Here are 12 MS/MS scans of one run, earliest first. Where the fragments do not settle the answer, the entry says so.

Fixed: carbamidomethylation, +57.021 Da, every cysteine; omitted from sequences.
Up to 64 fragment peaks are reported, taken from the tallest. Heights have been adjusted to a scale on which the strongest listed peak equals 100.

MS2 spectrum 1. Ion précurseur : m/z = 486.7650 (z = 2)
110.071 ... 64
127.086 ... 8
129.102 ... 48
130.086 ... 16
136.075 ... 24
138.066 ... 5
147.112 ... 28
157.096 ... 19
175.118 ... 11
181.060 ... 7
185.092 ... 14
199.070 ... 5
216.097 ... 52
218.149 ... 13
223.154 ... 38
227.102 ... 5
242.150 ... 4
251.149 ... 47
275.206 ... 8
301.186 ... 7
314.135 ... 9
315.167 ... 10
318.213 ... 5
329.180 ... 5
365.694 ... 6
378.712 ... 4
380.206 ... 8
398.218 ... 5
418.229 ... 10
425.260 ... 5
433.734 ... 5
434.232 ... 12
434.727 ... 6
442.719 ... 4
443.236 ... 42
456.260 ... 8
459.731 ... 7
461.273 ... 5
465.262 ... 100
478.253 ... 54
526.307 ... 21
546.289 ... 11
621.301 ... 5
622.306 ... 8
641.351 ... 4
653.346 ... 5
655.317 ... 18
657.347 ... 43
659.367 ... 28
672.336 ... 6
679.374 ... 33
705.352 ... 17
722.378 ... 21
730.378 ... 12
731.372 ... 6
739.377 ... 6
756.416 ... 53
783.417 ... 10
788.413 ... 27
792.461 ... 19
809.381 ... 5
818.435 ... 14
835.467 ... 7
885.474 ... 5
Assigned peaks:
147.112 → y1 +K
318.213 → y2 +K[Carbamyl]
722.378 → y5 +FQE
835.467 → y6 +L
251.149 → b2 +HL
398.218 → b3 +F
655.317 → b5 +QE
129.102 → y1-H2O
130.086 → y1-NH3
301.186 → y2-NH3
705.352 → y5-NH3
818.435 → y6-NH3
380.206 → b3-H2O
223.154 → a2
478.253 → p-NH3++
110.071 → immonium H
Peptide candidates:
  HLFQEK[Carbamyl]K | 90%
Backbone bonds with an ion: 5 of 6

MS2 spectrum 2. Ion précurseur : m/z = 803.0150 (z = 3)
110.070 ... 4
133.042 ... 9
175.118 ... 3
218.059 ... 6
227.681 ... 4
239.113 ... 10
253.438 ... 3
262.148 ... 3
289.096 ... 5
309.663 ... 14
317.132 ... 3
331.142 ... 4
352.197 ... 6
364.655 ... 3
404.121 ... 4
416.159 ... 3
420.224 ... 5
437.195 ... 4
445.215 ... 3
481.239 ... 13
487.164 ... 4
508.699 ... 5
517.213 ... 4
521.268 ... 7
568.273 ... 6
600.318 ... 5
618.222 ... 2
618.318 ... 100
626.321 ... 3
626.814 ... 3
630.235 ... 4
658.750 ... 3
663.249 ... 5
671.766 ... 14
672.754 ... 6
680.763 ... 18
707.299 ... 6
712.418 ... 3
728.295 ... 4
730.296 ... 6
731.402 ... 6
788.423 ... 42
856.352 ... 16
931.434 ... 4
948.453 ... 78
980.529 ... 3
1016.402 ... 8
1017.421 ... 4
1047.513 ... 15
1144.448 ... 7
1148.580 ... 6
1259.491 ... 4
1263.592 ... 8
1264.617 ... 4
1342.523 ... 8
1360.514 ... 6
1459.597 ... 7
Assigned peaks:
175.118 → y1 +R
262.148 → y2 +S
420.224 → y4 +GT
521.268 → y5 +T
618.318 → y6 +P
309.663 → y6++
731.402 → y7 +L
788.423 → y8 +G
948.453 → y9 +C
1047.513 → y10 +V
1148.580 → y11 +T
1263.592 → y12 +D
239.113 → b2 +TH
352.197 → b3 +I
481.239 → b4 +E
568.273 → b5 +S
728.295 → b6 +C
364.655 → b6++
856.352 → b7 +Q
1016.402 → b8 +C
508.699 → b8++
1144.448 → b9 +Q
1259.491 → b10 +D
630.235 → b10++
1360.514 → b11 +T
680.763 → b11++
1459.597 → b12 +V
730.296 → b12++
600.318 → y6-H2O
931.434 → y9-NH3
1342.523 → b11-H2O
671.766 → b11-H2O++
218.059 → int(CG)
289.096 → int(CQ)
331.142 → int(CGL)
404.121 → int(CQD)
110.070 → immonium H
133.042 → immonium C(cam)
Peptide candidates:
  THIESCQCQDTVCGLPTGTSR | 99%
Backbone bonds with an ion: 18 of 20 | Termini: one end was not made by the enzyme

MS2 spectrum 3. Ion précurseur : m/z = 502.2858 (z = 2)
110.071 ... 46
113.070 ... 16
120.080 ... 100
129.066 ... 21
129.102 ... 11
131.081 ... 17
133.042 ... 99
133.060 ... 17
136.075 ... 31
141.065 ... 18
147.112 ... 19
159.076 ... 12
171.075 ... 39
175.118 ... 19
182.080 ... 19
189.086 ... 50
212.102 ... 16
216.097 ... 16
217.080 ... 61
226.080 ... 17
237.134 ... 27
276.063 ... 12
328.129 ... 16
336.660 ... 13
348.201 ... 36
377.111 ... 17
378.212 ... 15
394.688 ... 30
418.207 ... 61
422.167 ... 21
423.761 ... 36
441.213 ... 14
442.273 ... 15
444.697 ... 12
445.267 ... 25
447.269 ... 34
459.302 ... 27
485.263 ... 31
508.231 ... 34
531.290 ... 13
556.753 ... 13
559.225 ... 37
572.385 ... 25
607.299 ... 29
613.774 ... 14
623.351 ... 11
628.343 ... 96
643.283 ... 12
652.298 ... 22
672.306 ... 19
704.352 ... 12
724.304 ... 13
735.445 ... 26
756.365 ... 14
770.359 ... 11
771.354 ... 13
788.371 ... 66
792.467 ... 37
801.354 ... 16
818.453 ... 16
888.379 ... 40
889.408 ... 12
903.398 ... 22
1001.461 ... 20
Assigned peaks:
175.118 → y1 +R
459.302 → y3 +K[Carbamyl]L
572.385 → y4 +I
735.445 → y5 +Y
792.467 → y6 +G
445.267 → y7++ +P
212.102 → b2 +NP
442.273 → y3-NH3
136.075 → immonium Y
Peptide candidates:
  NPGYIK[Carbamyl]LR | 40%
  anything else | 60%

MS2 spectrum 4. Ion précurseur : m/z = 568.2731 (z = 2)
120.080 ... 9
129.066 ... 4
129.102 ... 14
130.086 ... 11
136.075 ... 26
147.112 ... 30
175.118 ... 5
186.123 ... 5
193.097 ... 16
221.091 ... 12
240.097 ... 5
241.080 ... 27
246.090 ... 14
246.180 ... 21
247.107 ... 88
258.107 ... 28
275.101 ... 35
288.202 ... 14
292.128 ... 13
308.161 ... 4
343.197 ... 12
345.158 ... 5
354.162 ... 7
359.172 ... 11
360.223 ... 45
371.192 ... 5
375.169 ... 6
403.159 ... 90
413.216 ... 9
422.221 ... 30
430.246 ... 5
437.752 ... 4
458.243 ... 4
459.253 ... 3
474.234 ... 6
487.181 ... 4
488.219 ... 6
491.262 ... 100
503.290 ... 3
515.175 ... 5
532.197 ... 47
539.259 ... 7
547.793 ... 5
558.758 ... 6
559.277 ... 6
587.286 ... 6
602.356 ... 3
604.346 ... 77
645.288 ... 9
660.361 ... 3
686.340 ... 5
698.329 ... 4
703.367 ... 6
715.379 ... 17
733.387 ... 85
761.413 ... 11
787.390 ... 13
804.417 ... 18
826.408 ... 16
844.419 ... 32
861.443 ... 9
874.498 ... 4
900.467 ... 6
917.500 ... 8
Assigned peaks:
147.112 → y1 +K
246.180 → y2 +V
360.223 → y3 +N
491.262 → y4 +M
604.346 → y5 +L
733.387 → y6 +E
861.443 → y7 +Q
275.101 → b2 +[Glu->pyro-Glu]-EY
403.159 → b3 +Q
532.197 → b4 +E
645.288 → b5 +L
129.102 → y1-H2O
130.086 → y1-NH3
343.197 → y3-NH3
474.234 → y4-NH3
715.379 → y6-H2O
844.419 → y7-NH3
422.221 → y7-H2O++
515.175 → b4-NH3
247.107 → a2
375.169 → a3
240.097 → int(QE-H2O)
246.090 → int(MN)
258.107 → int(QE)
292.128 → int(YQ)
345.158 → int(MNV)
359.172 → int(LMN)
371.192 → int(QEL)
458.243 → int(LMNV)
136.075 → immonium Y
Peptide candidates:
  [Glu->pyro-Glu]-EYQELMNVK | 75%
  anything else | 25%

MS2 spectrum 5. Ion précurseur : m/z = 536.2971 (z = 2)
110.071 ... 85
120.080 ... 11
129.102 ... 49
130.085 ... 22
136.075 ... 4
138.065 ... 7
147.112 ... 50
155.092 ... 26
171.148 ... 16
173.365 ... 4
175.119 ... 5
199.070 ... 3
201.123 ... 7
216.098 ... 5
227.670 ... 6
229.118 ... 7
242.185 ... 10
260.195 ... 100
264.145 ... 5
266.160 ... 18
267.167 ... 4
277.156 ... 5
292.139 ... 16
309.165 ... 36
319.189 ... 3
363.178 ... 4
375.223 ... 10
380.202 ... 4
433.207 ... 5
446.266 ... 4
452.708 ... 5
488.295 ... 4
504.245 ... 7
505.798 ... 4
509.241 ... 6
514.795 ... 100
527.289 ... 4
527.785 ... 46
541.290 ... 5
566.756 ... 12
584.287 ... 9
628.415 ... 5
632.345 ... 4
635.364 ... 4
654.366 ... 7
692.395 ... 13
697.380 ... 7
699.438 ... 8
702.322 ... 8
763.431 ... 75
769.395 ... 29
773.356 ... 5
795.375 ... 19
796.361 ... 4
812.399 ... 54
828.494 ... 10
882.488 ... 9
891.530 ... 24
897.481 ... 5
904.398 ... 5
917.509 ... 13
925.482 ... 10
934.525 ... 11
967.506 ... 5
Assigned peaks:
147.112 → y1 +K
260.195 → y2 +L
375.223 → y3 +D
692.395 → y6 +GFL
763.431 → y7 +A
934.525 → y8 +K[Carbamyl]
309.165 → b2 +HK[Carbamyl]
380.202 → b3 +A
584.287 → b5 +GF
697.380 → b6 +L
812.399 → b7 +D
925.482 → b8 +L
129.102 → y1-H2O
130.085 → y1-NH3
242.185 → y2-H2O
917.509 → y8-NH3
292.139 → b2-NH3
363.178 → b3-NH3
795.375 → b7-NH3
527.289 → p-H2O++
527.785 → p-NH3++
201.123 → int(LD-CO)
229.118 → int(LD)
433.207 → int(GFLD)
110.071 → immonium H
120.080 → immonium F
Peptide candidates:
  HK[Carbamyl]AGFLDLK | 85%
  anything else | 15%
Backbone bonds with an ion: 7 of 8

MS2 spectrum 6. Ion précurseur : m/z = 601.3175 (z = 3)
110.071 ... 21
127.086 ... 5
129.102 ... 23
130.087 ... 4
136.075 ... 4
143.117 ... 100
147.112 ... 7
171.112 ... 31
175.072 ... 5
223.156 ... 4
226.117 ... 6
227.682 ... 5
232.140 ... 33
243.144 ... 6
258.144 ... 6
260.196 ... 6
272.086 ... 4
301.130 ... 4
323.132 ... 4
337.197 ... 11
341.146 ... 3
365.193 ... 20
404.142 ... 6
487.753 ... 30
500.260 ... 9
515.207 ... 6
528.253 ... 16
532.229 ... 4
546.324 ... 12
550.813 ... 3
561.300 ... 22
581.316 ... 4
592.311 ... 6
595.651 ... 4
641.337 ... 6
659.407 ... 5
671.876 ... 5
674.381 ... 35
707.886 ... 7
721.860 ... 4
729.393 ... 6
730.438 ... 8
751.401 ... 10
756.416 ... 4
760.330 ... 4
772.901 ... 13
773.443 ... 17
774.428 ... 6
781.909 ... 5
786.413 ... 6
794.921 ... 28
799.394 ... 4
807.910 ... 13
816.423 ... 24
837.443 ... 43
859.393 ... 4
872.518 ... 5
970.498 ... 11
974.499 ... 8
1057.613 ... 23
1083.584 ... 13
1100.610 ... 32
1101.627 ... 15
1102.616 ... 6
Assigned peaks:
147.112 → y1 +K
260.196 → y2 +L
546.324 → y4 +DK[Carbamyl]
659.407 → y5 +L
773.443 → y6 +N
872.518 → y7 +V
1100.610 → y9 +PM
550.813 → y9++
671.876 → y11++ +NK
729.393 → y12++ +D
772.901 → y13++ +S
816.423 → y14++ +S
171.112 → b2 +GL
258.144 → b3 +S
799.394 → b8
129.102 → y1-H2O
130.087 → y1-NH3
756.416 → y6-NH3
1083.584 → y9-NH3
807.910 → y14-NH3++
143.117 → a2
404.142 → int(SSDN)
Peptide candidates:
  GLSSDNKPMVNLDK[Carbamyl]LK | 85%
  anything else | 15%
Backbone bonds with an ion: 12 of 15

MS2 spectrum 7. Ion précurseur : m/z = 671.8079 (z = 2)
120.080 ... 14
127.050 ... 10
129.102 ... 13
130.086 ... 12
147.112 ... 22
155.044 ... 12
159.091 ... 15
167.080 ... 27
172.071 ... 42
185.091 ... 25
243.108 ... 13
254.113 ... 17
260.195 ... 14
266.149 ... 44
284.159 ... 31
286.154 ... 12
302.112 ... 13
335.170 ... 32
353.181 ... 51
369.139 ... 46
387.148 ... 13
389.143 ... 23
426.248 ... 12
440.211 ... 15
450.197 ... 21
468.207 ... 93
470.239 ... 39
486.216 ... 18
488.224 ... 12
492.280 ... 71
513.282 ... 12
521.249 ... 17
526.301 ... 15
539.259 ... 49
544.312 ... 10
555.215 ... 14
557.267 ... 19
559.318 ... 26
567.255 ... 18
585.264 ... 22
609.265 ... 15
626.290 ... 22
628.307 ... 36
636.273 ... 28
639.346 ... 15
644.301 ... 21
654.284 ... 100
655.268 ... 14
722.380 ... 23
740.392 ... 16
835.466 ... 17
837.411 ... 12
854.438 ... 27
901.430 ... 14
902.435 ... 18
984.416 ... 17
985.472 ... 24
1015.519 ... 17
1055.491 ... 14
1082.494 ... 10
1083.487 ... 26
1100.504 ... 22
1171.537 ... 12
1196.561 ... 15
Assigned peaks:
147.112 → y1 +K
492.280 → y4 +PTF
639.346 → y5 +F
740.392 → y6 +T
854.438 → y7 +N
985.472 → y8 +M
1100.504 → y9 +D
1171.537 → y10 +A
172.071 → b2 +GN
243.108 → b3 +A
129.102 → y1-H2O
130.086 → y1-NH3
722.380 → y6-H2O
837.411 → y7-NH3
1082.494 → y9-H2O
1083.487 → y9-NH3
155.044 → b2-NH3
120.080 → immonium F
Peptide candidates:
  GNADMNTFPTFK | 99%
Backbone bonds with an ion: 8 of 11 | Termini: one end was not made by the enzyme

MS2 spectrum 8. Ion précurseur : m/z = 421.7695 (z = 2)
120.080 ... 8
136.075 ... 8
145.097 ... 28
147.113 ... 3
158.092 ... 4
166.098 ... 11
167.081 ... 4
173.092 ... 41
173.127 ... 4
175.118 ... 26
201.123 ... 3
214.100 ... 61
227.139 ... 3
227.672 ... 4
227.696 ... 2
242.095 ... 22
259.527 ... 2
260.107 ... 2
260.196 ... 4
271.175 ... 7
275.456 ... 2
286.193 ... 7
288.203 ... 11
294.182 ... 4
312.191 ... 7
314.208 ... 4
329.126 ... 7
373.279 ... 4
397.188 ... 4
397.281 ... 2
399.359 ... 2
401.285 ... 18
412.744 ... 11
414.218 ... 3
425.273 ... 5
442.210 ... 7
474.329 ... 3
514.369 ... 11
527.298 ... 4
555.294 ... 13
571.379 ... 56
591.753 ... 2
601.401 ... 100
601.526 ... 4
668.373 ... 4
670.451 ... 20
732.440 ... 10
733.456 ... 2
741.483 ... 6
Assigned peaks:
147.113 → y1 +K
260.196 → y2 +L
373.279 → y3 +L
474.329 → y4 +T
571.379 → y5 +P
286.193 → y5++
670.451 → y6 +V
741.483 → y7 +A
173.092 → b2 +TA
145.097 → a2
294.182 → int(PTL-H2O)
312.191 → int(PTL)
425.273 → int(PTLL)
Peptide candidates:
  TAVPTLLK | 99%
Backbone bonds with an ion: 7 of 7 | Termini: one end was not made by the enzyme

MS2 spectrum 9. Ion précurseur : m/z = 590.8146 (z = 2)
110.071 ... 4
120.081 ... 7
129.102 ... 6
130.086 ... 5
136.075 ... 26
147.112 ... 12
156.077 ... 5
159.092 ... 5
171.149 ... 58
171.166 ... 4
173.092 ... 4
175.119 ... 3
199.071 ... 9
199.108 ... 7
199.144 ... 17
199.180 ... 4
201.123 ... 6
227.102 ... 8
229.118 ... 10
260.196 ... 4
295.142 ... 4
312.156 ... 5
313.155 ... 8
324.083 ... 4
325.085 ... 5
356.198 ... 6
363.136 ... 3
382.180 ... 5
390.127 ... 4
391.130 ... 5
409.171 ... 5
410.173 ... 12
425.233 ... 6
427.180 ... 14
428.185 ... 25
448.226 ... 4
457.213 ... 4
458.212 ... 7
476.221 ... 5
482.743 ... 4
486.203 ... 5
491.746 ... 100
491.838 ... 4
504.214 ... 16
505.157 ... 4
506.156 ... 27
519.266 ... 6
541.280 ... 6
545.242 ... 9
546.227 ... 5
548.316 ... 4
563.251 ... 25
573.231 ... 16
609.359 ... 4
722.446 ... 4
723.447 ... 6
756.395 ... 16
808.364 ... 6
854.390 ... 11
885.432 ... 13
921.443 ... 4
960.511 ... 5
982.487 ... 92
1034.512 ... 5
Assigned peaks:
147.112 → y1 +K
260.196 → y2 +L
756.395 → y6
885.432 → y7 +E
982.487 → y8 +P
491.746 → y8++
541.280 → y9++ +V
199.144 → b2 +VV
425.233 → b4 +PE
808.364 → b7 +MTE[Cation:Na]
921.443 → b8 +I
1034.512 → b9 +L
129.102 → y1-H2O
130.086 → y1-NH3
482.743 → y8-H2O++
171.149 → a2
199.108 → int(PE-CO)
227.102 → int(PE)
457.213 → int(VPEM)
Peptide candidates:
  VVPEMTEILK with a sodium ion in place of a proton (+21.982 Da) (unlocalised) | 90%

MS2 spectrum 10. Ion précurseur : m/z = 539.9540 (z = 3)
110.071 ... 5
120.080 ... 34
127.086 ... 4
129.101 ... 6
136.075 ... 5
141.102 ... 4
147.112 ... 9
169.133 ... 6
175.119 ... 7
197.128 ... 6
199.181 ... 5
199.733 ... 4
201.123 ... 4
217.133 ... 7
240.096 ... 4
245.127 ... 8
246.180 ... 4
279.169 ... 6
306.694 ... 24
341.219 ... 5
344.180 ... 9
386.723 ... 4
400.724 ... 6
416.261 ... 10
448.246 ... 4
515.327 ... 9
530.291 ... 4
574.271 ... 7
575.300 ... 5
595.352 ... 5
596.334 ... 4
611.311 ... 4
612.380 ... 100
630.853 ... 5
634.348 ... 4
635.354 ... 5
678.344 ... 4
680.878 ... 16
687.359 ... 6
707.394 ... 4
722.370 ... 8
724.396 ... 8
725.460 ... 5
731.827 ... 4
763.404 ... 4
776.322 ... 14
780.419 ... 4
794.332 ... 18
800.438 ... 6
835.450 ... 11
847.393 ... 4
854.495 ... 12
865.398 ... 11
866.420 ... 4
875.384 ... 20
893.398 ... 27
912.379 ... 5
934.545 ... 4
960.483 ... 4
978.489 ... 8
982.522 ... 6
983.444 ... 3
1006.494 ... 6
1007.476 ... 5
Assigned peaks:
175.119 → y1 +R
416.261 → y3 +LQ
515.327 → y4 +V
612.380 → y5 +P
306.694 → y5++
725.460 → y6 +I
680.878 → y13++
794.332 → b8
893.398 → b9 +V
595.352 → y5-NH3
240.096 → b2-H2O
776.322 → b8-H2O
875.384 → b9-H2O
865.398 → a9
169.133 → int(PV-CO)
197.128 → int(PV)
341.219 → int(VLQ)
Peptide candidates:
  EQTADGVAVIPVLQR with a sodium ion in place of a proton (+21.982 Da); the site is not settled | 90%

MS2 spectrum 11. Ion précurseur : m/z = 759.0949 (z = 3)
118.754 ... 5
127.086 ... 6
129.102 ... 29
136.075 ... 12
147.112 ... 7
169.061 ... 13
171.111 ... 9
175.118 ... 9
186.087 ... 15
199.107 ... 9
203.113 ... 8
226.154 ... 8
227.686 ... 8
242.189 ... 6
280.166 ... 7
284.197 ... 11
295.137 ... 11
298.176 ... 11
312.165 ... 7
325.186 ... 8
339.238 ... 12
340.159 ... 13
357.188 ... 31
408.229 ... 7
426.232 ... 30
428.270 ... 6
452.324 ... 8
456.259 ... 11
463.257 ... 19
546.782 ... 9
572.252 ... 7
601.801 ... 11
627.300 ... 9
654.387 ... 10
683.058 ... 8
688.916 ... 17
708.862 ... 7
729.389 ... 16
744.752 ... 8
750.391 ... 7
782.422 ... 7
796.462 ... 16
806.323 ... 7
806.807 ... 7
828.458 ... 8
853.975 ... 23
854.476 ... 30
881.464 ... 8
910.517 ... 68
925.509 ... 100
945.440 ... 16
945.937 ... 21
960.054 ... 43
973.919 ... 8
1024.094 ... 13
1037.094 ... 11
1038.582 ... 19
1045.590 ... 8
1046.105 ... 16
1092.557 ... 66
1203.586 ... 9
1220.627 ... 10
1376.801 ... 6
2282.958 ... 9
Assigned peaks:
175.118 → y1 +R
729.389 → y7
828.458 → y8 +V
925.509 → y9 +P
463.257 → y9++
1038.582 → y10 +I
688.916 → y13++ +PIK
796.462 → y16++ +SGA
853.975 → y17++ +D
910.517 → y18++ +L
960.054 → y19++ +V
1045.590 → y20++ +K[Carbamyl]
186.087 → b2 +GQ
357.188 → b3 +K[Carbamyl]
456.259 → b4 +V
1037.094 → y20-NH3++
169.061 → b2-NH3
340.159 → b3-NH3
1092.557 → b11-NH3
546.782 → b11-NH3++
171.111 → int(LG)
339.238 → int(PIK)
452.324 → int(PIKI)
854.476 → y17++ iso1
Peptide candidates:
  GQK[Carbamyl]VLDSGAPIKIPVGPETLGR | 90%
Backbone bonds with an ion: 11 of 21

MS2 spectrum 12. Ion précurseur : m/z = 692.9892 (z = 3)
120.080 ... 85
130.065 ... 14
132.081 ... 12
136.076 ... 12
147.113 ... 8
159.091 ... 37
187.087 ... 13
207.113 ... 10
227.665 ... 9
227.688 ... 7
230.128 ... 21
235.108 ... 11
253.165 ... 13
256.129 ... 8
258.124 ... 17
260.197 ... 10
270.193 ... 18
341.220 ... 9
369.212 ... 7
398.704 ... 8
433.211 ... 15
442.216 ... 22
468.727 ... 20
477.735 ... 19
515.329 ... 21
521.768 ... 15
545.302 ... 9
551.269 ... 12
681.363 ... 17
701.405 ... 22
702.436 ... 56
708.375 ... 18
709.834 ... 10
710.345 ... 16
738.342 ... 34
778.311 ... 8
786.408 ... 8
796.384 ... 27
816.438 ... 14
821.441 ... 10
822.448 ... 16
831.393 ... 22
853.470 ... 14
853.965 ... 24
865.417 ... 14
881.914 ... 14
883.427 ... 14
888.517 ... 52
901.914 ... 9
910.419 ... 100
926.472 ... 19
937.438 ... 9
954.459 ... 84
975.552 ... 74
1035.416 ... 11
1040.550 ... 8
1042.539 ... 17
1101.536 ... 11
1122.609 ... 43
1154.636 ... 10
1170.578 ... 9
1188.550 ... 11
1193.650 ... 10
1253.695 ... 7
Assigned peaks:
515.329 → y5
701.405 → y6 +W
816.438 → y7 +D
1042.539 → y9 +PE
521.768 → y9++
709.834 → y13++
738.342 → y14++ +G
831.393 → y15++ +W
881.914 → y16++ +T
910.419 → y17++ +G
258.124 → b2 +AW
1035.416 → b10
901.914 → y17-NH3++
230.128 → a2
341.220 → int(GILG)
159.091 → immonium W
Peptide candidates:
  AWGTWGPGAEPEDWGILGR plus a sodium ion in place of a proton (+21.982 Da), site not determined | 90%

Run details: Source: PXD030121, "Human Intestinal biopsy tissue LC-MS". The sample is from Homo sapiens. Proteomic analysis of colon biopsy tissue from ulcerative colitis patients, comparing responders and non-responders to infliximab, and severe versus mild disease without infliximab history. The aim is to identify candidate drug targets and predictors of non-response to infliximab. Experimental condition: material: colon biopsy tissue; clinical group: severe ulcerative colitis; treatment: none (no infliximab history). Protein digestion was performed with trypsin. Mass spectrometer Orbitrap Exploris 480, fragmentation HCD.